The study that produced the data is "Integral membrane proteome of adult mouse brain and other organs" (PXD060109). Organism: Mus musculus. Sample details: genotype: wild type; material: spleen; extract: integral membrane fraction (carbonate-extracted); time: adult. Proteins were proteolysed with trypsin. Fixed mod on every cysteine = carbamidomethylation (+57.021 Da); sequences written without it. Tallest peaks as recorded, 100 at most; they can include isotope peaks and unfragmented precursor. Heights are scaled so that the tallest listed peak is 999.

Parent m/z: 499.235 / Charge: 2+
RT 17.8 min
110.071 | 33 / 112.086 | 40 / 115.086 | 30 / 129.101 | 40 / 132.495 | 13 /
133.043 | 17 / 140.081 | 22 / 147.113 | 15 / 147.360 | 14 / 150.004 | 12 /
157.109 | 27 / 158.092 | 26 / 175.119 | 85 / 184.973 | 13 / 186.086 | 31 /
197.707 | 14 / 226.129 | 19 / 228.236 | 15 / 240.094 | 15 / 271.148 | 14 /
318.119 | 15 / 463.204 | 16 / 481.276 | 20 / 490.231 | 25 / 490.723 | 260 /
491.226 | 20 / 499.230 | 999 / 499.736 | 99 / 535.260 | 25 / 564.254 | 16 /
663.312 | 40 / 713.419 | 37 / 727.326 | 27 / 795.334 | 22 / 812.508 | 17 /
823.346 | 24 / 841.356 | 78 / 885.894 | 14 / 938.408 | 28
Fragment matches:
499.230 → parent²⁺
490.723 → parent-NH3²⁺
499.736 → parent²⁺ isotope
175.119 → y1
841.356 → y6
663.312 → b5
112.086 → imm. R-NH3
727.326 → y5
157.109 → y1-H2O
158.092 → y1-NH3
490.231 → parent-H2O²⁺
535.260 → b4
823.346 → b6
491.226 → parent-NH3²⁺ isotope
133.043 → imm. C(cam)
463.204 → y3
564.254 → y4
318.119 → y2-NH3
271.148 → b2
Interpretation: RNYTQCR (confidence 99%)
Monoisotopic mass: 996.4559 Da | Share of listed intensity explained: 81% | Residues whose order the peaks leave open: none